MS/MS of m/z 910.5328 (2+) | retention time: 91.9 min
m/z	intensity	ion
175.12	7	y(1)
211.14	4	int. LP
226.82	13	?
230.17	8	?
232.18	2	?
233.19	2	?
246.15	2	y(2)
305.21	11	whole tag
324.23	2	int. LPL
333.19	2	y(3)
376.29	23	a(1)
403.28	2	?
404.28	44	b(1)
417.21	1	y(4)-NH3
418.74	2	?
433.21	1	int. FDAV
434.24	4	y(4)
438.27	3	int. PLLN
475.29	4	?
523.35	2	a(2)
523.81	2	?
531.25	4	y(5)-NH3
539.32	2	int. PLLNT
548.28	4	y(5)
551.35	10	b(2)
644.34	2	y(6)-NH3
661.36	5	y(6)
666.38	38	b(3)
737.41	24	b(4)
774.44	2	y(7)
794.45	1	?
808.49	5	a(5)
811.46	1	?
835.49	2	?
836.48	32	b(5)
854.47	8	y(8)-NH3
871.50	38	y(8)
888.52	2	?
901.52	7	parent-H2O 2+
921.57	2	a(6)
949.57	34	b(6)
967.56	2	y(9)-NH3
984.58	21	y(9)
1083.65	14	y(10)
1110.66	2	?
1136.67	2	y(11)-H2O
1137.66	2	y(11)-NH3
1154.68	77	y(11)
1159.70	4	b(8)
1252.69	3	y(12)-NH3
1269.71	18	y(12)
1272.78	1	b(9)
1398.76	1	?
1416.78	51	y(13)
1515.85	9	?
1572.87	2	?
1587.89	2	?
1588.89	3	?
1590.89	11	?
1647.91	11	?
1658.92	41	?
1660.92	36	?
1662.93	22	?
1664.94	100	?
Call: [TMTpro]-VFDAVLPLLNTSAR - very high
Mods: a TMTpro tag on the N-terminus
Monoisotopic mass: 1819.0528 Da
Mass error: -1.0 ppm
Share of listed intensity explained: 65%
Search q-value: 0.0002
Measured neutral mass: 1819.051 Da

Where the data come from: The protein sample was treated with trypsin for digestion. Data were collected on Orbitrap Fusion Lumos.